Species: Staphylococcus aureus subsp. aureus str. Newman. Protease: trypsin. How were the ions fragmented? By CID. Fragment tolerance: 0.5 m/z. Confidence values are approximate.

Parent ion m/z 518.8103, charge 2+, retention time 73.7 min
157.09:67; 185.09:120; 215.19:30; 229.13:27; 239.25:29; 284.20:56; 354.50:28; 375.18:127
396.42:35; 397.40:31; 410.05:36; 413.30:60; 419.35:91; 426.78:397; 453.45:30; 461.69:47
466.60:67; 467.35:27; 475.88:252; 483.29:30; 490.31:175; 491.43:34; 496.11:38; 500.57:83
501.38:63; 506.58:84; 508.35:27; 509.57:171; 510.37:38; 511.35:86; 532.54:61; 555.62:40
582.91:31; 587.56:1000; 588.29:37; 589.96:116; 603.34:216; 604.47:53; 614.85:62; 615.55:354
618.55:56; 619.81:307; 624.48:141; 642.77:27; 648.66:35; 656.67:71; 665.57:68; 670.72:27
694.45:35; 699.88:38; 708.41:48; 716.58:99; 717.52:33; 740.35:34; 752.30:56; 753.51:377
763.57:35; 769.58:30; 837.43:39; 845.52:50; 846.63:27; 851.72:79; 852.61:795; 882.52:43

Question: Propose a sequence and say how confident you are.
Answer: AIVEINELK[+8.0142] [99%]

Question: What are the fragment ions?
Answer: 185.09 -> b2, 284.20 -> b3, 413.30 -> b4, 426.78 -> y7++, 508.35 -> b5-H2O, 511.35 -> y4, 624.48 -> y5, 753.51 -> y6, 769.58 -> b7, 852.61 -> y7, 882.52 -> b8

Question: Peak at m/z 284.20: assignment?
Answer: The ion observed at m/z 284.20 is b3. It represents the first 3 residues (AIV), charge 1+.

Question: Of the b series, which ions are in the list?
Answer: b2, b3, b4, b7 and b8.